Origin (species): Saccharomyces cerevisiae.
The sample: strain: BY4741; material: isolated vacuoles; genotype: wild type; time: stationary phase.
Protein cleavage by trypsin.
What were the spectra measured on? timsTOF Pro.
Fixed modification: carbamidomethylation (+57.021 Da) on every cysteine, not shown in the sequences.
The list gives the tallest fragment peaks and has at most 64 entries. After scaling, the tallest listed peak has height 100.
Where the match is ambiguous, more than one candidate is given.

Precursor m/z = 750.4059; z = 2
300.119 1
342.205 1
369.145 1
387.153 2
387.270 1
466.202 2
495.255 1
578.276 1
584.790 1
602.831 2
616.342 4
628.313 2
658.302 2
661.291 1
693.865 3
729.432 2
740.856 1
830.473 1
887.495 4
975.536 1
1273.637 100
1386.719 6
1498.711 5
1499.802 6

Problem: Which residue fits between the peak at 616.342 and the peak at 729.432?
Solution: Difference 113.090, in line with leucine or isoleucine (L/I) (residue mass 113.084).

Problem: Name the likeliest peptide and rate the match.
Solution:
  LLPDSSGTINDVLR, very high

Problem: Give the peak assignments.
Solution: int(PDS) at 300.119, int(PDSS) at 387.153, y_3 at 387.270, y_5 at 616.342, y_12-H2O(2+) at 628.313, y_13(2+) at 693.865, y_6 at 729.432, y_7 at 830.473, y_8 at 887.495, y_12 at 1273.637, y_13 at 1386.719, parent at 1499.802